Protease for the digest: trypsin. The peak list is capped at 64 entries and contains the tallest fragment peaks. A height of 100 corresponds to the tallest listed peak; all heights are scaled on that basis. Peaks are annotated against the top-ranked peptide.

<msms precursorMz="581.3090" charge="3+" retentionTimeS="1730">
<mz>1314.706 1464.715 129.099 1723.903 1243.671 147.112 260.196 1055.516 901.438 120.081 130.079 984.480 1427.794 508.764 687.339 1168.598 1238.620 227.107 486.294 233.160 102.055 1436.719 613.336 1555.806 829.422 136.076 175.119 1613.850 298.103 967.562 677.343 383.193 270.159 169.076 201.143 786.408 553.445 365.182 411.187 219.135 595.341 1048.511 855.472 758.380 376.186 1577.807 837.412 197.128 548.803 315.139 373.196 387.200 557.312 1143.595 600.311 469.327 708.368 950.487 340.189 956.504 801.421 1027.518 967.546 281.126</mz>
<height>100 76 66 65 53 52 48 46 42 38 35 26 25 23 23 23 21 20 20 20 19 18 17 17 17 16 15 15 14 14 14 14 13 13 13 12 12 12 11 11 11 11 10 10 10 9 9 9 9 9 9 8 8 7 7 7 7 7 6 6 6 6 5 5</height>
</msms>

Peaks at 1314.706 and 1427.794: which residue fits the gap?
Observed 113.088, residue mass 113.084, matched to leucine or isoleucine (L/I).

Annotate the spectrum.
imm. E (102.055); imm. F (120.081); y1 (147.112); int(PV) (197.128); y2 (260.196); b3-NH3 (298.103); int(PEI) (340.189); b4-NH3 (411.187); y4 (486.294); y9++ (548.803); y10-H2O++ (613.336); b12++ (677.343); y8 (967.562); b11-H2O (1238.620); y10 (1243.671); y11 (1314.706); y12 (1427.794); b13-H2O (1464.715); b14-H2O (1577.807); y14 (1613.850)

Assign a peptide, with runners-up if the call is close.
QGEIAFEERPVPEIK
Estimated probability: 0.99

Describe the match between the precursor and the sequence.
m/z (calc) = 581.3088; error = +0.3 ppm.

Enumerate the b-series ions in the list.
b12.

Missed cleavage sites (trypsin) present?
Zero.

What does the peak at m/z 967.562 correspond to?
m/z 967.562 is labelled y8, which refers to the last 8 residues (ERPVPEIK), charge 1+.